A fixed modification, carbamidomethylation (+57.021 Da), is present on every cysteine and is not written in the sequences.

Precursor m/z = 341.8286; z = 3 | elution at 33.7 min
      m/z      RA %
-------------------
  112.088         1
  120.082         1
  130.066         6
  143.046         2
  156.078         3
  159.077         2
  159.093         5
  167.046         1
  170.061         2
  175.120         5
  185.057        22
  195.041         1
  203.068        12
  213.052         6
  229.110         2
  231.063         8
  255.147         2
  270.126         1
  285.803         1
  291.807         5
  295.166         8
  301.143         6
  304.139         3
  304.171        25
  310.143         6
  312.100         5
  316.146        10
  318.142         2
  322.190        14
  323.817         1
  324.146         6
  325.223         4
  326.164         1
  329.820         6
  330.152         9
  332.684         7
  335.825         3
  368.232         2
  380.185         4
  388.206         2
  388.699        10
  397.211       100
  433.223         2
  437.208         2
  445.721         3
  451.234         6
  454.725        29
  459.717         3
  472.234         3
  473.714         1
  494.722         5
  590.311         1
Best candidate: DDWREFR
Estimated confidence: confident
Modifications: none
Calculated mass: 1022.4570 Da
Precursor error: +6.8 ppm
Matched intensity: 65%
Bonds covered: 6 of 6
From protein: Dual specificity calcium/calmodulin-dependent 3',5'-cyclic nucleotide phosphodiesterase 1C (PDE1C, Q14123)
Taxon: Homo sapiens
Measured neutral mass: 1022.464 Da
Explained peaks: 175.12 y1, 322.19 y2, 451.23 y3, 304.17 y4^2+, 397.21 y5^2+, 454.73 y6^2+, 231.06 b2, 433.22 y3-H2O, 590.31 y4-NH3, 295.17 y4-H2O^2+, 388.21 y5-H2O^2+, 388.70 y5-NH3^2+, 445.72 y6-H2O^2+, 213.05 b2-H2O, 203.07 a2, 335.83 prec-H2O^3+, 472.23 int(WRE), 112.09 Imm-R-NH3, 120.08 Imm-F, 159.09 Imm-W

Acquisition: Organism of origin: Homo sapiens. Protease for the digest: trypsin. Precursors were fragmented using HCD.